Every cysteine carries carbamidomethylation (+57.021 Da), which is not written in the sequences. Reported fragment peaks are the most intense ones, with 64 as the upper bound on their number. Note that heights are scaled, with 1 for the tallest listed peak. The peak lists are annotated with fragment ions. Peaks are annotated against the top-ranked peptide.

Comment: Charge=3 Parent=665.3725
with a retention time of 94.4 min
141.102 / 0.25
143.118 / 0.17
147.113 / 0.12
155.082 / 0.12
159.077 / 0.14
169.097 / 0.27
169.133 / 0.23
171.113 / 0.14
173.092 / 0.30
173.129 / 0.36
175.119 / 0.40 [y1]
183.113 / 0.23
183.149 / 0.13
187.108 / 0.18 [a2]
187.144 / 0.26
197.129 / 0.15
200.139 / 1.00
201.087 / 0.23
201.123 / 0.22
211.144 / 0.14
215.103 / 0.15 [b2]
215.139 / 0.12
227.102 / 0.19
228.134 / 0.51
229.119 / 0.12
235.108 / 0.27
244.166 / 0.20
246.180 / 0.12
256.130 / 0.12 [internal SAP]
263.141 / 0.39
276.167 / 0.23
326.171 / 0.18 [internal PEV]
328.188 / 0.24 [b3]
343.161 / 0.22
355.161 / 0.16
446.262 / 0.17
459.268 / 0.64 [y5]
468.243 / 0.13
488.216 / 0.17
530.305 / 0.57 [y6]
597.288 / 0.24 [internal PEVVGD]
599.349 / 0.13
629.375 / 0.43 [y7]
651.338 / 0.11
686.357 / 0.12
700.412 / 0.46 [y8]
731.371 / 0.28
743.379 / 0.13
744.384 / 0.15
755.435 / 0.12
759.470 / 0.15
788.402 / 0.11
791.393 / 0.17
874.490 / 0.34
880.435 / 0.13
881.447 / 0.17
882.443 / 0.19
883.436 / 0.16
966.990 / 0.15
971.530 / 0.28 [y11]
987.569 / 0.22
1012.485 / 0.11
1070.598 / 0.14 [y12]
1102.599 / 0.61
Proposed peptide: VDLLSAPEVVGDVAVAGGVAR (confidence 0.90)
Modifications: none | Chemical formula: C87H148N24O29 | Calculated mass: 1993.0844 Da | Mass error: +5.6 ppm | Explained intensity: 27% | Bond coverage: 9 of 20 | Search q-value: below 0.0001 | Protein: Uncharacterized protein (MXAN_0816, Q1DE44) | Measured neutral mass: 1993.096 Da | Order not fixed by the main ion series: V1-D2, L4-V9, G11-V13, G17-A20
Probably co-isolated: NLDLDSIIAEVK/2 at m/z 665.37, with y1 at 147.113 | b2 at 228.134 | y2 at 246.180 | b3 at 343.161 | y4 at 446.262 | y8 at 874.490 | y9 at 987.569 | y10 at 1102.599

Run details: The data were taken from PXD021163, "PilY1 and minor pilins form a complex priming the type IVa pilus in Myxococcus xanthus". The sample material stems from Myxococcus xanthus DK 1622. Digestion was done with trypsin. Instrument used: Q Exactive.